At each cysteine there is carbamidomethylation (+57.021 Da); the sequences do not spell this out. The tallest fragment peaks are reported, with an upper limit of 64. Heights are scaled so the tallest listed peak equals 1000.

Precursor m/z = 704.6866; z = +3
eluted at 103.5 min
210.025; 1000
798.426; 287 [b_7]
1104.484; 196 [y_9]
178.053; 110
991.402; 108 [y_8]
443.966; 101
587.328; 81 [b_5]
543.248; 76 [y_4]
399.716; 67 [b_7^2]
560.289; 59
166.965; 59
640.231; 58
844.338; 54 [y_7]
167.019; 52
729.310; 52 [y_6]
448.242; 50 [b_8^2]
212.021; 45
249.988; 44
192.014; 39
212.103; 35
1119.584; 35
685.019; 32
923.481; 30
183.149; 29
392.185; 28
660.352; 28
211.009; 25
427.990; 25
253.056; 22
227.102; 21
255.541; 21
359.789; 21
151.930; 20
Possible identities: {"GYRPIPNPILFDADAHCR": 0.90}
Modifications: only the fixed ones; Share of listed intensity explained: 33%; Observed mass: 2111.038 Da; Stretches of unproven order: G1-I5, P6-N7, A13-D14, A15-R18

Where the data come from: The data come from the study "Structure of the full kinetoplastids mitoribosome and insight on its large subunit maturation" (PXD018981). Organisms in this study: Leishmania tarentolae and Trypanosoma cruzi cruzi. Proteolytic enzyme: trypsin. Acquisition was done on Q Exactive.